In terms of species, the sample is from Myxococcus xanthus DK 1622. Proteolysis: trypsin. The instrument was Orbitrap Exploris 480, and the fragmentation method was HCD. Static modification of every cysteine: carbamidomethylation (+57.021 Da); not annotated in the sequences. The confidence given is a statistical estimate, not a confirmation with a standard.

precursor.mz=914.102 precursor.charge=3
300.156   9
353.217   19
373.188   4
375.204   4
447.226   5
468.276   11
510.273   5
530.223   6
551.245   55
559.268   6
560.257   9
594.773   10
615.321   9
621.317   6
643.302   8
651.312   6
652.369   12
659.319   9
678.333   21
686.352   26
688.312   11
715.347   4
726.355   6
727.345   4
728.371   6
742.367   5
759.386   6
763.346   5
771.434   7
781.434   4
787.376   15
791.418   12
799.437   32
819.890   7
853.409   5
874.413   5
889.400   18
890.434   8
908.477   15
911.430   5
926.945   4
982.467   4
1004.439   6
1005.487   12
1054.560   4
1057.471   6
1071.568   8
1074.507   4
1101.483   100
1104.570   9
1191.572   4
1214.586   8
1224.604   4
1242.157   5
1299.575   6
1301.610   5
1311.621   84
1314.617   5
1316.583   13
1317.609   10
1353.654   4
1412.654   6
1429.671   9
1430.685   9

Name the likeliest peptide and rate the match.
GAPFWEVSDVNNLPIPDYSEYATR
Match probability: 99%

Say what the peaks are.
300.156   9 unknown
353.217   19 unknown
373.188   4 b4
375.204   4 unknown
447.226   5 unknown
468.276   11 unknown
510.273   5 y4
530.223   6 unknown
551.245   55 y9^2+
559.268   6 b5
560.257   9 unknown
594.773   10 unknown
615.321   9 unknown
621.317   6 unknown
643.302   8 unknown
651.312   6 unknown
652.369   12 unknown
659.319   9 PFWEV internal
678.333   21 unknown
686.352   26 unknown
688.312   11 b6
715.347   4 unknown
726.355   6 y6
727.345   4 unknown
728.371   6 unknown
742.367   5 unknown
759.386   6 a7
763.346   5 unknown
771.434   7 unknown
781.434   4 unknown
787.376   15 b7
791.418   12 unknown
799.437   32 unknown
819.890   7 unknown
853.409   5 unknown
874.413   5 b8
889.400   18 y7
890.434   8 unknown
908.477   15 unknown
911.430   5 unknown
926.945   4 unknown
982.467   4 unknown
1004.439   6 y8
1005.487   12 unknown
1054.560   4 unknown
1057.471   6 unknown
1071.568   8 unknown
1074.507   4 unknown
1101.483   100 y9
1104.570   9 unknown
1191.572   4 unknown
1214.586   8 y10
1224.604   4 unknown
1242.157   5 unknown
1299.575   6 b12-17
1301.610   5 unknown
1311.621   84 y11
1314.617   5 unknown
1316.583   13 b12
1317.609   10 unknown
1353.654   4 unknown
1412.654   6 b13-17
1429.671   9 b13
1430.685   9 b13 iso1
Likely interfering peptide: ERQPGEDVALEDDALVDVLGFANNR, charge 3, m/z 914.78; its peaks: y6 678.33, y7 791.42, b8 911.43, b9 982.47